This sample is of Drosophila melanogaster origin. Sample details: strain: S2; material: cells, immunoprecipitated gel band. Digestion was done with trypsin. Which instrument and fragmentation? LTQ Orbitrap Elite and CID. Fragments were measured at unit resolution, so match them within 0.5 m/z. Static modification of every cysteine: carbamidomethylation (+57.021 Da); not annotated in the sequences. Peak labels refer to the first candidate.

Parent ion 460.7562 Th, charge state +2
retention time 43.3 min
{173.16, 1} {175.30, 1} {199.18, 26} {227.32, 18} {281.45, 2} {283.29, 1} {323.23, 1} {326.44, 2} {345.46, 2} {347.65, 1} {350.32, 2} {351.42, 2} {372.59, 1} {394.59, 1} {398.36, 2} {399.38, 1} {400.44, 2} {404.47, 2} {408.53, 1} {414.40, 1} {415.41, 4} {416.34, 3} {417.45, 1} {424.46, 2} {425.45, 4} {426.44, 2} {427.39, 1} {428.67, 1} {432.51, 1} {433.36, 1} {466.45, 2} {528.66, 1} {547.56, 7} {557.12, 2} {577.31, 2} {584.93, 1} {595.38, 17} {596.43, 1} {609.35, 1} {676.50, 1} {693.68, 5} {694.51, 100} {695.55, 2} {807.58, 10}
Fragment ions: y5 595.38 | y6 694.51 | y7 807.58 | b2 227.32 | y4-NH3 415.41 | y5-H2O 577.31 | a2 199.18 | y5 13C 596.43 | y6 13C 695.55
Sequences that fit:
1) [Acetyl]-ALVYGVEK, fairly high, 90%
Calculated mass: 919.5015 Da
Mass error: -3.9 ppm
Matched intensity: 74%
Bonds covered: 3 of 7
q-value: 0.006
Order not fixed by the main ion series: Y4-K8